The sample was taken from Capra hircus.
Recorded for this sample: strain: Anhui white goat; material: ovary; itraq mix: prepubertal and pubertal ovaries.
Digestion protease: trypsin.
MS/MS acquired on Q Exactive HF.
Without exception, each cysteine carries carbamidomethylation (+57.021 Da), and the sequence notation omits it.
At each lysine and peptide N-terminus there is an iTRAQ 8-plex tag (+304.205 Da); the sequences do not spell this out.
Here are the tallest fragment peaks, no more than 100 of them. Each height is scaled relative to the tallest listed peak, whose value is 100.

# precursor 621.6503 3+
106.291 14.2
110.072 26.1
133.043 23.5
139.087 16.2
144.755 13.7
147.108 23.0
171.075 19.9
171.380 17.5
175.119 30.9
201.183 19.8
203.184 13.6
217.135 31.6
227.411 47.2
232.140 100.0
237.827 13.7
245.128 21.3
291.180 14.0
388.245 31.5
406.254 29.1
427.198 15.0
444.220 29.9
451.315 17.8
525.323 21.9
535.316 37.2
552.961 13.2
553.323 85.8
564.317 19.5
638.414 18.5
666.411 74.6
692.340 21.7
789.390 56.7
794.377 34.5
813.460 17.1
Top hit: TFLFCTPFTPDGR, probability 0.99
Formula: C79[13C]7H127N20[15N]O23S
Calculated mass: 1861.9340 Da
Error: -2.6 ppm
Bond coverage: 7 of 12
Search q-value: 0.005
Neutral mass: 1861.929 Da
Order not fixed by the main ion series: T1-F2, F4-T6, F8-T9, P10-D11
Peaks accounted for: 133.043: C(cam) immonium; 175.119: y1; 217.135: internal PF-CO; 232.140: y2; 245.128: internal PF; 427.198: y4-NH3; 444.220: y4; 535.316: b2-H2O; 553.323: b2; 638.414: a3; 666.411: b3; 692.340: y6; 789.390: y7